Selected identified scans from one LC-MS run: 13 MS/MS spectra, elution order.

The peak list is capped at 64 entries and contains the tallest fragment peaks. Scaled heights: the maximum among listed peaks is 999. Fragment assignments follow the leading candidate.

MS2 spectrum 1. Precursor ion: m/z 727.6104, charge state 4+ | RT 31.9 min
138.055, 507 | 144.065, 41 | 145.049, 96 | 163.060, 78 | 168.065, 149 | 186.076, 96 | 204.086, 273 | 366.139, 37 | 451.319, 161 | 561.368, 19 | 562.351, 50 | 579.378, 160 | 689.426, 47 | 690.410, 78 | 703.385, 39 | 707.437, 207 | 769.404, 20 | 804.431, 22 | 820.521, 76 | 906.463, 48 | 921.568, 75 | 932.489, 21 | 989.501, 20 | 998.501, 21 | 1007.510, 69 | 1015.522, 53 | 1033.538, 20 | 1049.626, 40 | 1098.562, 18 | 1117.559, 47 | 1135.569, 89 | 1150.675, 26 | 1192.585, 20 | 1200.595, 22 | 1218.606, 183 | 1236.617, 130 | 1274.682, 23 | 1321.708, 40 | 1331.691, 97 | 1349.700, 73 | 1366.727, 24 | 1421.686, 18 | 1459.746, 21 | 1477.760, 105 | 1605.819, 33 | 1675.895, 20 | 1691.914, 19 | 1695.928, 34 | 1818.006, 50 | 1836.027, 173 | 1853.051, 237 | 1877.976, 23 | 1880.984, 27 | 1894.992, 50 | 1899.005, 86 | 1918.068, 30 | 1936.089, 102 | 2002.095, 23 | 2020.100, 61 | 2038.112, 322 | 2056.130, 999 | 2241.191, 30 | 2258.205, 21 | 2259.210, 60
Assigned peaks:
- 451.319: y1+ +K[+304.2071]
- 579.378: y2+ +Q
- 707.437: y3+ +Q
- 820.521: y4+ +I
- 921.568: y5+ +T
- 1049.626: y6+ +Q
- 1150.675: y7+ +T
- 703.385: b3+ +[+304.2071]-FNH
- 804.431: b4+ +T
- 932.489: b5+ +Q
- 1033.538: b6+ +T
- 1274.682: b8+ +IQ
- 561.368: y2-H2O+
- 562.351: y2-NH3+
- 689.426: y3-H2O+
- 690.410: y3-NH3+
- 1015.522: b6-H2O+
- 138.055: HexNAc fragment oxonium
- 144.065: HexNAc fragment oxonium
- 168.065: HexNAc-2H2O oxonium
- 186.076: HexNAc-H2O oxonium
- 204.086: HexNAc oxonium
- 366.139: HexHexNAc oxonium
- 1853.051: Y0+
- 2056.130: Y1+
- 2259.210: Y2+
Candidate: [+304.2071]-FN[+1054.3700]HTQTIQQK[+304.2071] 0.90
Mods: a TMTpro tag on the N-terminus, an N-glycan of composition HexNAc2Hex4 on N2 and a TMTpro tag on K10
Measured neutral mass: 2906.412 Da

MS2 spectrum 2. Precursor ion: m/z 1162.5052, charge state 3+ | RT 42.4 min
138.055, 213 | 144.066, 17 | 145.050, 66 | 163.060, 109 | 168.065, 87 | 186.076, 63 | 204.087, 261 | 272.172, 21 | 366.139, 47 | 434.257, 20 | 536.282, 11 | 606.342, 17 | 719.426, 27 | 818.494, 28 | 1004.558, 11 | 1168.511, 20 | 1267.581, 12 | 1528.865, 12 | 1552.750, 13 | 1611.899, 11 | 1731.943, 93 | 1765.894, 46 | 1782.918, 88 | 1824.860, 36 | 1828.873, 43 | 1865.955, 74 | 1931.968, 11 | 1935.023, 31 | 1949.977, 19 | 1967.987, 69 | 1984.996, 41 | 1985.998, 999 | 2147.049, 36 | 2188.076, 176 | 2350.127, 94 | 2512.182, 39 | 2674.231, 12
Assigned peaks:
- 272.172: y2+ +PR
- 536.282: y4+ +TY
- 434.257: b1+ +[+304.2071]-E
- 606.342: b3+ +AT
- 719.426: b4+ +I
- 818.494: b5+ +V
- 1004.558: b7+ +GE
- 138.055: HexNAc fragment oxonium
- 144.066: HexNAc fragment oxonium
- 168.065: HexNAc-2H2O oxonium
- 186.076: HexNAc-H2O oxonium
- 204.087: HexNAc oxonium
- 366.139: HexHexNAc oxonium
- 1782.918: Y0+
- 1985.998: Y1+
Candidate: [+304.2071]-EATIVGEN[+1702.5813]ETYPR 0.90
Mods: a TMTpro tag on the N-terminus and an N-glycan of composition HexNAc2Hex8 on N8
Measured neutral mass: 3484.494 Da

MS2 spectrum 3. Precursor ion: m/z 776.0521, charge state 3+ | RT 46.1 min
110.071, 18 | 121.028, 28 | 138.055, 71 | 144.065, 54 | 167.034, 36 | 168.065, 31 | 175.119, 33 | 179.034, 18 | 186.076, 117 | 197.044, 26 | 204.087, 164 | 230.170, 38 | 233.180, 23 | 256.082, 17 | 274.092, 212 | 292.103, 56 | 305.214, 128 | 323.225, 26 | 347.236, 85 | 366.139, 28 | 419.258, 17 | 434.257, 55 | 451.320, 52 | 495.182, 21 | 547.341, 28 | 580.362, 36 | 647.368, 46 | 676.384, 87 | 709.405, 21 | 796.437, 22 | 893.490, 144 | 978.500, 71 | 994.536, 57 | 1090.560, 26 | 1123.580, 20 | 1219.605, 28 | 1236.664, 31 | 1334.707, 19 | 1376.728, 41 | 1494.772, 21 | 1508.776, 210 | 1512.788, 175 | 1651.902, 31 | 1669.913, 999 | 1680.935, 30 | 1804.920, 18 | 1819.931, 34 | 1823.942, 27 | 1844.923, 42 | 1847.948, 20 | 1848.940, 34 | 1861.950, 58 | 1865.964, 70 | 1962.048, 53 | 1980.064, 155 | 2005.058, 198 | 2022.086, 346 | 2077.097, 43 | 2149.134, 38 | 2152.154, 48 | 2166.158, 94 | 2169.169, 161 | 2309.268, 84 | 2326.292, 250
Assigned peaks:
- 451.320: y1+ +K[+304.2071]
- 580.362: y2+ +E
- 709.405: y3+ +E
- 796.437: y4+ +S
- 893.490: y5+ +P
- 994.536: y6+ +T
- 1123.580: y7+ +E
- 1236.664: y8+ +L
- 434.257: b1+ +[+304.2071]-E
- 547.341: b2+ +L
- 676.384: b3+ +E
- 1090.560: b7+
- 1219.605: b8+ +E
- 138.055: HexNAc fragment oxonium
- 144.065: HexNAc fragment oxonium
- 168.065: HexNAc-2H2O oxonium
- 186.076: HexNAc-H2O oxonium
- 204.087: HexNAc oxonium
- 274.092: NeuAc-H2O oxonium
- 292.103: NeuAc oxonium
- 366.139: HexHexNAc oxonium
- 1669.913: Y0+
- 305.214: cleaved tag
Candidate: [+304.2071]-ELETPSEEK[+304.2071], carrying O-linked sugar of composition HexNAc1Hex1NeuAc1 (+656.228 Da) at an undetermined site 0.90
Measured neutral mass: 2325.134 Da

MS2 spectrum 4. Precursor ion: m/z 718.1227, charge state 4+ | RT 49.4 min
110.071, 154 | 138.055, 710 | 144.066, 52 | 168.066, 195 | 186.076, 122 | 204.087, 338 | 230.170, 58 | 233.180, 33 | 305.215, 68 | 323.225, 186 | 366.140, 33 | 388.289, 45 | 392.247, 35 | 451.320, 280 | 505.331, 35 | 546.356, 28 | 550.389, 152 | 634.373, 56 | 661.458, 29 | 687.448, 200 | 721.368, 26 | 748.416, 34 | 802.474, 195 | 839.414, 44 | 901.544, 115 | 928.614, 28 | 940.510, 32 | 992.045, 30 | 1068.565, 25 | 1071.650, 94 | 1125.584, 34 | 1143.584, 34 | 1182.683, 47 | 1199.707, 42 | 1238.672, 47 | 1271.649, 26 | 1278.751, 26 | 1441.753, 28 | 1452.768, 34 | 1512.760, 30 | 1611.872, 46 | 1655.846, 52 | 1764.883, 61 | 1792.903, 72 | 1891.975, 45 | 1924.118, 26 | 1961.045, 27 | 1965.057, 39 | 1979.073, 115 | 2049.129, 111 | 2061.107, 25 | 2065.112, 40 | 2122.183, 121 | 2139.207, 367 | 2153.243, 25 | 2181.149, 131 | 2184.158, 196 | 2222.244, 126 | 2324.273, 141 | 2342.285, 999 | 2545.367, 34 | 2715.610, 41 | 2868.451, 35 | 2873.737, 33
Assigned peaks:
- 451.320: y1+ +K[+304.2071]
- 550.389: y2+ +V
- 687.448: y3+ +H
- 802.474: y4+ +D
- 901.544: y5+ +V
- 1071.650: y7+ +GL
- 1199.707: y8+ +Q
- 940.510: b6+
- 1068.565: b7+ +Q
- 1125.584: b8+ +G
- 1238.672: b9+ +L
- 1452.768: b11+ +VD
- 1182.683: y8-NH3+
- 138.055: HexNAc fragment oxonium
- 144.066: HexNAc fragment oxonium
- 168.066: HexNAc-2H2O oxonium
- 186.076: HexNAc-H2O oxonium
- 204.087: HexNAc oxonium
- 366.140: HexHexNAc oxonium
- 2139.207: Y0+
- 2342.285: Y1+
- 2545.367: Y2+
- 110.071: immonium H
- 305.215: cleaved tag
Candidate: [+304.2071]-TN[+730.2644]SSFVQGLVDHVK[+304.2071] 0.90
Mods: a TMTpro tag on the N-terminus, an N-glycan of composition HexNAc2Hex2 on N2 and a TMTpro tag on K14
Measured neutral mass: 2868.462 Da

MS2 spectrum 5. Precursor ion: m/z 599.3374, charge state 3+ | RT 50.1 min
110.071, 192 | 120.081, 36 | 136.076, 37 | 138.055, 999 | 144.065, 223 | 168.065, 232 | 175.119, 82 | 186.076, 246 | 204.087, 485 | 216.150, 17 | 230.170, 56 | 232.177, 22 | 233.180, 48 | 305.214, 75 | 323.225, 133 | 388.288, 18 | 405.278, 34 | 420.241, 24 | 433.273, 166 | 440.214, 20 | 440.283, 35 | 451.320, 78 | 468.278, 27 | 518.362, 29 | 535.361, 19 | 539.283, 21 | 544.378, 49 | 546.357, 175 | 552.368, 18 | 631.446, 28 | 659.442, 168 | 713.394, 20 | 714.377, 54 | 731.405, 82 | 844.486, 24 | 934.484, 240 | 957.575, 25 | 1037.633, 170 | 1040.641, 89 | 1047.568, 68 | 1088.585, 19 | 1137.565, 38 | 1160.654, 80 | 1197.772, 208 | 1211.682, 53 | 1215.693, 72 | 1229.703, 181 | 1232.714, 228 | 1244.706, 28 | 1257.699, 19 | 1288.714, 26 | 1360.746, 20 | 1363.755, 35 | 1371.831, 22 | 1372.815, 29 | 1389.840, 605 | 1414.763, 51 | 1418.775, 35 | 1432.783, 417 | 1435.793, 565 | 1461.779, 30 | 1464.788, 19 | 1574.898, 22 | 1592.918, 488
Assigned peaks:
- 175.119: y1+ +R
- 731.405: y7+
- 844.486: y8+ +L
- 957.575: y9+ +L
- 433.273: b1+ +[+304.2071]-Q
- 546.357: b2+ +L
- 659.442: b3+ +L
- 713.394: y7-H2O+
- 714.377: y7-NH3+
- 405.278: a1+
- 518.362: a2+
- 631.446: a3+
- 138.055: HexNAc fragment oxonium
- 144.065: HexNAc fragment oxonium
- 168.065: HexNAc-2H2O oxonium
- 186.076: HexNAc-H2O oxonium
- 204.087: HexNAc oxonium
- 1389.840: Y0+
- 1592.918: Y1+
- 305.214: cleaved tag
Candidate: [+304.2071]-QLLPSTATVR and O-linked sugar of composition HexNAc2 (+406.159 Da), position not fixed by the fragments 0.90
Measured neutral mass: 1794.990 Da

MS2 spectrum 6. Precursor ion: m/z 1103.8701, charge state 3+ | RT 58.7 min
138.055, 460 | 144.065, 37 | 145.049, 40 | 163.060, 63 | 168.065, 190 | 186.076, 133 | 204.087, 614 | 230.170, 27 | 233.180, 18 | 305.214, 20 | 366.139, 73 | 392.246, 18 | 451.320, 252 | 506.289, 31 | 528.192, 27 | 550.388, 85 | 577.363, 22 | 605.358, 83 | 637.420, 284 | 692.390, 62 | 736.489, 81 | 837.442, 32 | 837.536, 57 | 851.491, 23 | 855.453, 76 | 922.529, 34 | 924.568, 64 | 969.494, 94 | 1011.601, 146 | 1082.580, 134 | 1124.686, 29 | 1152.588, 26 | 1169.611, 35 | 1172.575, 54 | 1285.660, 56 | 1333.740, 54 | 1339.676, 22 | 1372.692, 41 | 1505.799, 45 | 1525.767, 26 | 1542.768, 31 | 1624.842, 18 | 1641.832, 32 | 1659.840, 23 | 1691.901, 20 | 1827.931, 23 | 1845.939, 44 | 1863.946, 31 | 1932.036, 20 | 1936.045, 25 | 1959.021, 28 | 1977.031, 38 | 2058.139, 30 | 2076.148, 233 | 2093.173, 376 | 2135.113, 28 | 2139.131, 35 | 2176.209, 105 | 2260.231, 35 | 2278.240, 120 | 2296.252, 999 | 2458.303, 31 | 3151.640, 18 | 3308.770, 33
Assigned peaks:
- 451.320: y1+ +K[+304.2071]
- 550.388: y2+ +V
- 637.420: y3+ +S
- 736.489: y4+ +V
- 837.536: y5+ +T
- 924.568: y6+ +S
- 1011.601: y7+ +S
- 1124.686: y8+ +I
- 392.246: b1+ +[+304.2071]-S
- 506.289: b2+ +N
- 605.358: b3+ +V
- 692.390: b4+ +S
- 855.453: b5+ +Y
- 969.494: b6+ +N
- 1082.580: b7+ +I
- 1169.611: b8+ +S
- 837.442: b5-H2O+
- 1152.588: b8-NH3+
- 1339.676: b10-H2O+
- 1624.842: b13-H2O+
- 577.363: a3+
- 138.055: HexNAc fragment oxonium
- 144.065: HexNAc fragment oxonium
- 168.065: HexNAc-2H2O oxonium
- 186.076: HexNAc-H2O oxonium
- 204.087: HexNAc oxonium
- 366.139: HexHexNAc oxonium
- 528.192: Hex2HexNAc oxonium
- 2093.173: Y0+
- 2296.252: Y1+
- 305.214: cleaved tag
Candidate: [+304.2071]-SNVSYNISSTVSVK[+304.2071], carrying an N-glycan of composition HexNAc2Hex5 (+1216.423 Da) at an undetermined site 0.90
Measured neutral mass: 3308.588 Da

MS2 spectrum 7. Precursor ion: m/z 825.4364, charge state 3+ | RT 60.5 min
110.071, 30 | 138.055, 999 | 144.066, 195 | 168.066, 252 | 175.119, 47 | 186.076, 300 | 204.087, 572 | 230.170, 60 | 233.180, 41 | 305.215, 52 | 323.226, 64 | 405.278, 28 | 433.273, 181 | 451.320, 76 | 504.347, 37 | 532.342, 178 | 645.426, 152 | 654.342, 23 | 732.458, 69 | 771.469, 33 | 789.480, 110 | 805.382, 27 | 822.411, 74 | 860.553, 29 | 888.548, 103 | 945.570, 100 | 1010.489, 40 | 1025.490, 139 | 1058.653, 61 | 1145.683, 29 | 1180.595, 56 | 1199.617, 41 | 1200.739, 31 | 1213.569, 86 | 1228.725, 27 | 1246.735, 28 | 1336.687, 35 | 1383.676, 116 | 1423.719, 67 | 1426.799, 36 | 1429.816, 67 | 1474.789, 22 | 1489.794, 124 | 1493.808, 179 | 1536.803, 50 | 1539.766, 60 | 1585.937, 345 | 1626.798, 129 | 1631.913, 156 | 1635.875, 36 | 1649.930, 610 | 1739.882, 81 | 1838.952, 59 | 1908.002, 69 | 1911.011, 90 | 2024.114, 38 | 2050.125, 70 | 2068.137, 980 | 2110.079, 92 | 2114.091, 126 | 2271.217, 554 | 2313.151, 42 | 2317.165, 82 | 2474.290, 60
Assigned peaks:
- 175.119: y1+ +R
- 822.411: y7+
- 1010.489: y9+ +ST
- 1180.595: y11+ +GI
- 1336.687: y13+ +GV
- 1423.719: y14+ +S
- 1536.803: y15+ +I
- 1635.875: y16+ +V
- 433.273: b1+ +[+304.2071]-Q
- 532.342: b2+ +V
- 645.426: b3+ +I
- 732.458: b4+ +S
- 789.480: b5+ +G
- 888.548: b6+ +V
- 945.570: b7+ +G
- 1058.653: b8+ +I
- 1145.683: b9+ +S
- 1246.735: b10+ +T
- 805.382: y7-NH3+
- 771.469: b5-H2O+
- 1228.725: b10-H2O+
- 405.278: a1+
- 504.347: a2+
- 860.553: a6+
- 138.055: HexNAc fragment oxonium
- 144.066: HexNAc fragment oxonium
- 168.066: HexNAc-2H2O oxonium
- 186.076: HexNAc-H2O oxonium
- 204.087: HexNAc oxonium
- 2068.137: Y0+
- 2271.217: Y1+
- 2474.290: prec+
- 305.215: cleaved tag
Candidate: [+304.2071]-QVISGVGISTPQYSTAR and O-linked sugar of composition HexNAc2 (+406.159 Da), position not fixed by the fragments 0.90
Measured neutral mass: 2473.287 Da

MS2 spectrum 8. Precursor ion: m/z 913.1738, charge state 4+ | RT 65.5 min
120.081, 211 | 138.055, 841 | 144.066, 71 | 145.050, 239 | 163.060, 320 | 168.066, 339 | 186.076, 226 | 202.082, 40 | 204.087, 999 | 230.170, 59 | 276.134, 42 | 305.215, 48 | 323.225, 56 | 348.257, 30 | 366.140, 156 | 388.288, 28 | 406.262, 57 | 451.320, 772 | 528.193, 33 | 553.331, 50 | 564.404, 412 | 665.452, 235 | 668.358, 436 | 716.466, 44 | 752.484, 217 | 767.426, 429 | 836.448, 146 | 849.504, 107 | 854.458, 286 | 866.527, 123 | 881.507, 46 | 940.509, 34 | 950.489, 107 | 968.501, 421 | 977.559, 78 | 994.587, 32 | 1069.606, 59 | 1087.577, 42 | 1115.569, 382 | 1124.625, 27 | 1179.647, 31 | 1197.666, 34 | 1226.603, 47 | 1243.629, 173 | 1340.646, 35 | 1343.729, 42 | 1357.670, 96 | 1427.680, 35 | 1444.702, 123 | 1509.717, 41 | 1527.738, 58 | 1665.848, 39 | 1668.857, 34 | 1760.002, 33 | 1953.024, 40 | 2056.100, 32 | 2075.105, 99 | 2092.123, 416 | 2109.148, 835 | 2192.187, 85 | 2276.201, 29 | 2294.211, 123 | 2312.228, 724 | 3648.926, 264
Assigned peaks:
- 451.320: y1+ +K[+304.2071]
- 564.404: y2+ +I
- 665.452: y3+ +T
- 752.484: y4+ +S
- 866.527: y5+ +N
- 994.587: y6+ +Q
- 406.262: b1+ +[+304.2071]-T
- 553.331: b2+ +F
- 668.358: b3+ +D
- 767.426: b4+ +V
- 854.458: b5+ +S
- 968.501: b6+ +N
- 1115.569: b7+ +F
- 1243.629: b8+ +Q
- 1357.670: b9+ +N
- 1444.702: b10+ +S
- 849.504: y5-NH3+
- 977.559: y6-NH3+
- 1124.625: y7-NH3+
- 836.448: b5-H2O+
- 950.489: b6-H2O+
- 1226.603: b8-NH3+
- 1340.646: b9-NH3+
- 1427.680: b10-NH3+
- 1527.738: b11-H2O+
- 940.509: a6+
- 1087.577: a7+
- 138.055: HexNAc fragment oxonium
- 144.066: HexNAc fragment oxonium
- 168.066: HexNAc-2H2O oxonium
- 186.076: HexNAc-H2O oxonium
- 204.087: HexNAc oxonium
- 366.140: HexHexNAc oxonium
- 528.193: Hex2HexNAc oxonium
- 2109.148: Y0+
- 2312.228: Y1+
- 202.082: internal-SN
- 276.134: internal-FQ
- 120.081: immonium F
- 305.215: cleaved tag
Candidate: [+304.2071]-TFDVSNFQN[+1540.5285]STIK[+304.2071] 0.90
Mods: a TMTpro tag on the N-terminus, an N-glycan of composition HexNAc2Hex7 on N9 and a TMTpro tag on K13
Measured neutral mass: 3648.666 Da

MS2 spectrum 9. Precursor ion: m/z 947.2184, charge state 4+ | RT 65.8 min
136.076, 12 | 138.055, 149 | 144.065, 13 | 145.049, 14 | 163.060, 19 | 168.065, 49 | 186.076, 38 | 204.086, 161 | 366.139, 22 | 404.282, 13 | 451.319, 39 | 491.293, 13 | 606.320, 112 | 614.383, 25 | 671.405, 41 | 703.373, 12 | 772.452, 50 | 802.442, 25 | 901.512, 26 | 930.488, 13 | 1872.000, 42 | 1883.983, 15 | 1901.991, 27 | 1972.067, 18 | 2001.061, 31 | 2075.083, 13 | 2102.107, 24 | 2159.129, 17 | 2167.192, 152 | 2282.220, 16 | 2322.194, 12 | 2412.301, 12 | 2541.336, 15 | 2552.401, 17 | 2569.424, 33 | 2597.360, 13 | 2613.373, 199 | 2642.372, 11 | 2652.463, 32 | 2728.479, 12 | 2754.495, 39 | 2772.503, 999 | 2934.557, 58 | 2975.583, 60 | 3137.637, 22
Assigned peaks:
- 451.319: y1+ +K[+304.2071]
- 614.383: y2+ +Y
- 671.405: y3+ +G
- 772.452: y4+ +T
- 491.293: b1+ +[+304.2071]-W
- 606.320: b2+ +D
- 703.373: b3+ +P
- 802.442: b4+ +V
- 901.512: b5+ +V
- 138.055: HexNAc fragment oxonium
- 144.065: HexNAc fragment oxonium
- 168.065: HexNAc-2H2O oxonium
- 186.076: HexNAc-H2O oxonium
- 204.086: HexNAc oxonium
- 366.139: HexHexNAc oxonium
- 2569.424: Y0+
- 2772.503: Y1+
- 2975.583: Y2+
- 3137.637: Y3+
- 136.076: immonium Y
Candidate: [+304.2071]-WDPVVPLRN[+1216.4229]ESTVTGYK[+304.2071] 0.90
Mods: a TMTpro tag on the N-terminus, an N-glycan of composition HexNAc2Hex5 on N9 and a TMTpro tag on K17
Measured neutral mass: 3784.844 Da

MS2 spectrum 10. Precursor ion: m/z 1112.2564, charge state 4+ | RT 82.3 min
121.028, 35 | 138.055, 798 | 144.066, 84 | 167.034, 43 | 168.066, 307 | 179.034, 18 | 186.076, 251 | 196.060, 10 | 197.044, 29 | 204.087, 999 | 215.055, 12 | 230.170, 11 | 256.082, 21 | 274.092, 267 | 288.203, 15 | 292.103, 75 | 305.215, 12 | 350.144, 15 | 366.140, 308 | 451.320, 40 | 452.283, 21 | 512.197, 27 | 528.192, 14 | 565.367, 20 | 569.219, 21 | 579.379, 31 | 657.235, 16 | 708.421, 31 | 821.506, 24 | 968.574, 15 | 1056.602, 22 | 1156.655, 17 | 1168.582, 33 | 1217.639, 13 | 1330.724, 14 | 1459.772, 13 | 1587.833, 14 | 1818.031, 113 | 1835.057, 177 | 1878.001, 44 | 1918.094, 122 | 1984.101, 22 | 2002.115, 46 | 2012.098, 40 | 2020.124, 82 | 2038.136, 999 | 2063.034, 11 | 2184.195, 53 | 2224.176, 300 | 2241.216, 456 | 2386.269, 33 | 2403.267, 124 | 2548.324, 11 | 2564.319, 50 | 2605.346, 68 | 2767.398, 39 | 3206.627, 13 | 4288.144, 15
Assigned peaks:
- 451.320: y1+ +K[+304.2071]
- 579.379: y2+ +Q
- 708.421: y3+ +E
- 821.506: y4+ +L
- 968.574: y5+ +F
- 1156.655: y7+ +ST
- 452.283: b1+ +[+304.2071]-F
- 565.367: b2+ +I
- 138.055: HexNAc fragment oxonium
- 144.066: HexNAc fragment oxonium
- 168.066: HexNAc-2H2O oxonium
- 186.076: HexNAc-H2O oxonium
- 204.087: HexNAc oxonium
- 274.092: NeuAc-H2O oxonium
- 292.103: NeuAc oxonium
- 366.140: HexHexNAc oxonium
- 528.192: Hex2HexNAc oxonium
- 657.235: HexHexNAcNeuAc oxonium
- 1835.057: Y0+
- 2038.136: Y1+
- 2241.216: Y2+
- 2403.267: Y3+
- 305.215: cleaved tag
Candidate: [+304.2071]-FINSTFLEQK[+304.2071] plus an N-glycan near 2611 Da; its composition is open 0.90
Measured neutral mass: 4444.996 Da

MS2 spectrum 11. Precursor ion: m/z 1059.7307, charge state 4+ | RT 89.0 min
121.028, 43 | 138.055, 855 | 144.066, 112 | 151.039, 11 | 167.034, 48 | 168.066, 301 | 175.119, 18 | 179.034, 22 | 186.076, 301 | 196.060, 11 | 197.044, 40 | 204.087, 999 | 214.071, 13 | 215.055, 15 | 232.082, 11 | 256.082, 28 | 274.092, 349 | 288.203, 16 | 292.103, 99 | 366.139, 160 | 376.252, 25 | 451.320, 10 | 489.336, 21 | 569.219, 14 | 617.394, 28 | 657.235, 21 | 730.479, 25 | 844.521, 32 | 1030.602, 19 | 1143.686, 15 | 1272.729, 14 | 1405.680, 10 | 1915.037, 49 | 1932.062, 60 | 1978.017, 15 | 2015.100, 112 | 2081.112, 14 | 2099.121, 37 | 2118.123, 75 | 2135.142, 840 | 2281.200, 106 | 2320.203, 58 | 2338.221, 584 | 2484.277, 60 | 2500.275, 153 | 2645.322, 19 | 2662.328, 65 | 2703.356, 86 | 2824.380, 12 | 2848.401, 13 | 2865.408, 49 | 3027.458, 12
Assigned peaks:
- 175.119: y1+ +R
- 376.252: b1+ +[+304.2071]-A
- 489.336: b2+ +L
- 617.394: b3+ +Q
- 730.479: b4+ +L
- 844.521: b5+ +N
- 1030.602: b6+ +W
- 1143.686: b7+ +L
- 1272.729: b8+ +E
- 138.055: HexNAc fragment oxonium
- 144.066: HexNAc fragment oxonium
- 168.066: HexNAc-2H2O oxonium
- 186.076: HexNAc-H2O oxonium
- 204.087: HexNAc oxonium
- 274.092: NeuAc-H2O oxonium
- 292.103: NeuAc oxonium
- 366.139: HexHexNAc oxonium
- 657.235: HexHexNAcNeuAc oxonium
- 1932.062: Y0+
- 2135.142: Y1+
- 2281.200: Y1+Fuc+
- 2338.221: Y2+
- 2484.277: Y2+Fuc+
- 2500.275: Y3+
- 2662.328: Y4+
- 2824.380: Y5+
Candidate: [+304.2071]-ALQLNWLENGN[+2303.8409]LSR 0.90
Mods: a TMTpro tag on the N-terminus and an N-glycan of composition HexNAc6Hex4Fuc1NeuAc1 on N11
Measured neutral mass: 4234.894 Da

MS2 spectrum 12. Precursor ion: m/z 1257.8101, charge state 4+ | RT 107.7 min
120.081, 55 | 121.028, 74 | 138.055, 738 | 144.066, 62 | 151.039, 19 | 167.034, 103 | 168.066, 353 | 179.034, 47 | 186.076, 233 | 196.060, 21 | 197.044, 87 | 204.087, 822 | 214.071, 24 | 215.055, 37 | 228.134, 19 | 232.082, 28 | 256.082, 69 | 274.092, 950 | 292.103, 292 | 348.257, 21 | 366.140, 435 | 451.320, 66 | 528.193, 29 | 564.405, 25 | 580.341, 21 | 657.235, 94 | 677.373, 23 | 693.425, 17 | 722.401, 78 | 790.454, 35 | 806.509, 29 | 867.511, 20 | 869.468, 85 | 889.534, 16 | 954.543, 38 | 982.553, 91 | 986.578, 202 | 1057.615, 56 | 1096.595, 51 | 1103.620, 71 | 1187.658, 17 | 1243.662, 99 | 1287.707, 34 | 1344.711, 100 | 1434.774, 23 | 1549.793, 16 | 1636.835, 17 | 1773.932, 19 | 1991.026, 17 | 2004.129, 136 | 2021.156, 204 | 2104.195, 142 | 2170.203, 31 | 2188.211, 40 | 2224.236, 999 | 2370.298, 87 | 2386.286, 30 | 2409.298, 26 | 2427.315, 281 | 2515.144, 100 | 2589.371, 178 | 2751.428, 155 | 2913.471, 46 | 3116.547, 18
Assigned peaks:
- 451.320: y1+ +K[+304.2071]
- 564.405: y2+ +L
- 867.511: y5+ +SSE
- 954.543: y6+ +S
- 580.341: b2+ +[+304.2071]-FQ
- 693.425: b3+ +L
- 806.509: b4+ +L
- 138.055: HexNAc fragment oxonium
- 144.066: HexNAc fragment oxonium
- 168.066: HexNAc-2H2O oxonium
- 186.076: HexNAc-H2O oxonium
- 204.087: HexNAc oxonium
- 274.092: NeuAc-H2O oxonium
- 292.103: NeuAc oxonium
- 366.140: HexHexNAc oxonium
- 528.193: Hex2HexNAc oxonium
- 657.235: HexHexNAcNeuAc oxonium
- 2021.156: Y0+
- 2224.236: Y1+
- 2370.298: Y1+Fuc+
- 2427.315: Y2+
- 2589.371: Y3+
- 2751.428: Y4+
- 2913.471: Y5+
- 228.134: internal-LN
- 120.081: immonium F
Candidate: [+304.2071]-FQLLN[+3007.0580]FSSSELK[+304.2071] 0.90
Mods: a TMTpro tag on the N-terminus, an N-glycan of composition HexNAc5Hex6Fuc1NeuAc3 on N5 and a TMTpro tag on K12
Measured neutral mass: 5027.211 Da

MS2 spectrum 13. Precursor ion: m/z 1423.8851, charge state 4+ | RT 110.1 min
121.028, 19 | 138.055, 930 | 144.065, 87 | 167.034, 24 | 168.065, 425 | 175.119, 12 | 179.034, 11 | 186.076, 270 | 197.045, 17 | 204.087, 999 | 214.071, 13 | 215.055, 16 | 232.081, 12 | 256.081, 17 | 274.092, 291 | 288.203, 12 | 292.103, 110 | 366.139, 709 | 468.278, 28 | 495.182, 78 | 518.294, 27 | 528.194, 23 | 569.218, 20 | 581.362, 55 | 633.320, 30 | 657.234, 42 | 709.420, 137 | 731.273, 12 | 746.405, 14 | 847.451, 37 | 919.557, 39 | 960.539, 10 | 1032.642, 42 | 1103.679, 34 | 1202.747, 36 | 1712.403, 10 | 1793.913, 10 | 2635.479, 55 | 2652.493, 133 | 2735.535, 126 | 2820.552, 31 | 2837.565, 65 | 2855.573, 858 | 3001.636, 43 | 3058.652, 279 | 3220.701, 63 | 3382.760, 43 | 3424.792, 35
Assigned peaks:
- 175.119: y1+ +R
- 288.203: y2+ +I
- 518.294: y4+ +TE
- 633.320: y5+ +D
- 746.405: y6+ +L
- 847.451: y7+ +T
- 960.539: y8+ +L
- 468.278: b1+ +[+304.2071]-Y
- 581.362: b2+ +L
- 709.420: b3+ +Q
- 919.557: b5+ +PL
- 1032.642: b6+ +L
- 1103.679: b7+ +A
- 1202.747: b8+ +V
- 138.055: HexNAc fragment oxonium
- 144.065: HexNAc fragment oxonium
- 168.065: HexNAc-2H2O oxonium
- 186.076: HexNAc-H2O oxonium
- 204.087: HexNAc oxonium
- 274.092: NeuAc-H2O oxonium
- 292.103: NeuAc oxonium
- 366.139: HexHexNAc oxonium
- 528.194: Hex2HexNAc oxonium
- 657.234: HexHexNAcNeuAc oxonium
- 2652.493: Y0+
- 2855.573: Y1+
- 3001.636: Y1+Fuc+
- 3058.652: Y2+
- 3220.701: Y3+
- 3382.760: Y4+
Candidate: [+304.2071]-YLQPLLAVQFTNLTLDTEIR with an N-glycan of about 3040 Da, composition not settled 0.90
Measured neutral mass: 5691.511 Da

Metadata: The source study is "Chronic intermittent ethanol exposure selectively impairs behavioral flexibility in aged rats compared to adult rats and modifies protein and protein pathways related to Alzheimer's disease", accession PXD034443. The material is from Rattus norvegicus. Recorded for this sample: material: hippocampus; time: aged (70 weeks old at start); tmt mix: ethanol gavage and water gavage rats; fraction: 6. enzyme=trypsin. Instrument used: Q Exactive HF.